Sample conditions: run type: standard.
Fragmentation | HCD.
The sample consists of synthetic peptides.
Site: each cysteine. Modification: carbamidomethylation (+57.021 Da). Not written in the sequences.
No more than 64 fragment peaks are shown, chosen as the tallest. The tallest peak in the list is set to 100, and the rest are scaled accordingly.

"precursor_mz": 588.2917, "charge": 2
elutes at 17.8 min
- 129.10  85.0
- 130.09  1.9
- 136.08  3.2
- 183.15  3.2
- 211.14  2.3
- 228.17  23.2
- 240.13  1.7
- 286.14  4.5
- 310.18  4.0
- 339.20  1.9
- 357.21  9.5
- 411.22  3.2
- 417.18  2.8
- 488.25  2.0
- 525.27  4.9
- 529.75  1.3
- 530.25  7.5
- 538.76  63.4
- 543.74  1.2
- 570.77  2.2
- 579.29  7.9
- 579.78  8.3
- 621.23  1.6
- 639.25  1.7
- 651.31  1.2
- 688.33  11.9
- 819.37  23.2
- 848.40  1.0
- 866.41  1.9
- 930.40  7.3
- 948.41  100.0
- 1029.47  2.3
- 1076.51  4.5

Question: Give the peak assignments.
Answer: 129.10 y1-18 | 130.09 y1-17 | 136.08 immonium Y | 211.14 b2-17 | 228.17 b2 | 310.18 y2 | 339.20 b3-18 | 357.21 b3 | 411.22 y3 | 488.25 b4 | 525.27 y4 | 529.75 y8-18(2+) | 530.25 y8-17(2+) | 538.76 y8(2+) | 579.29 precursor-18(2+) | 579.78 precursor-17(2+) | 651.31 b5 | 688.33 y5 | 819.37 y6 | 848.40 b7-18 | 866.41 b7 | 930.40 y7-18 | 948.41 y7 | 1029.47 b8 | 1076.51 y8

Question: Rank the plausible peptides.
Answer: VKEMYNTYK
How sure: 0.99
Alternatives: none

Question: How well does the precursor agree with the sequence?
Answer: The m/z should be 588.2919 in theory, so the error is -0.3 ppm.

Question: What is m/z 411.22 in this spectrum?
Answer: The peak at m/z 411.22 belongs to y3, i.e. the last 3 residues (TYK), charge 1+.